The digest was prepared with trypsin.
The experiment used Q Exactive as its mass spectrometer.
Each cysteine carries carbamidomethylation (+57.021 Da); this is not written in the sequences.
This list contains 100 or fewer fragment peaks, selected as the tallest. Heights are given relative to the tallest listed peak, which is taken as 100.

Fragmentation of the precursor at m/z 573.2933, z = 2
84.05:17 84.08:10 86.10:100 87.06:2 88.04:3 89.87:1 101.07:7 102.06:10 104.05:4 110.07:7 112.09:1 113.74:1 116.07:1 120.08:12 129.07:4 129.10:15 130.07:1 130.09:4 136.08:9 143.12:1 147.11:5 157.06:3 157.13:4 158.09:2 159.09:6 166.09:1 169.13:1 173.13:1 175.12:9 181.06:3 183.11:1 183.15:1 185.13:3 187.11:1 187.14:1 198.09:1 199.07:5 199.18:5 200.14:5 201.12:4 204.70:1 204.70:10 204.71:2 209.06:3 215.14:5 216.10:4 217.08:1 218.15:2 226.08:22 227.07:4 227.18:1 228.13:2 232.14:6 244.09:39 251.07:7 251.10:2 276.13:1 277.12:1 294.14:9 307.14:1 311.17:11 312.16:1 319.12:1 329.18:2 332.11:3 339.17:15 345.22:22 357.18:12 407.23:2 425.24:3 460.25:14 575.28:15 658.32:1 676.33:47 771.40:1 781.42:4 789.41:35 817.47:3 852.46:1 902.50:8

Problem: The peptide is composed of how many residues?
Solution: Its length is 10 residues.

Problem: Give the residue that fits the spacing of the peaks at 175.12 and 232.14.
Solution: The match is glycine (G): gap 57.02, residue mass 57.02.

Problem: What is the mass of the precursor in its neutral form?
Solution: 1144.572 Da, obtained as 2 × (m/z − 1.00728).

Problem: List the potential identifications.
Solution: ENLLTDDLGR (99%)

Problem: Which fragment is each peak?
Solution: 86.10 (imm L/I), 676.33 (y6), 244.09 (b2), 789.41 (y7), 226.08 (b2-H2O), 345.22 (y3), 84.05 (imm E-H2O), 339.17 (b3-H2O), 575.28 (y5), 460.25 (y4), 357.18 (b3), 102.06 (a1), 175.12 (y1), 902.50 (y8), 232.14 (y2), 199.18 (LL-CO internal), 215.14 (LT internal), 200.14 (NL-CO internal), 199.07 (TD-H2O internal), 216.10 (a2), 227.07 (b2-NH3), 332.11 (TDD internal), 88.04 (imm D), 87.06 (imm N), 228.13 (NL internal), 158.09 (y1-NH3), 329.18 (a3), 187.14 (LT-CO internal), 227.18 (LL internal), 217.08 (TD internal), 112.09 (imm R-NH3), 771.40 (y7-H2O), 658.32 (y6-H2O)

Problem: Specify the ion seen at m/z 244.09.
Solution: m/z 244.09 is b2: the first 2 residues (EN), charge 1+.

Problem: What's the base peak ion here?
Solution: The identity of the m/z 86.10 peak is imm L/I: the immonium ion of leucine or isoleucine.

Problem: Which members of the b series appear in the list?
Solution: b2 and b3.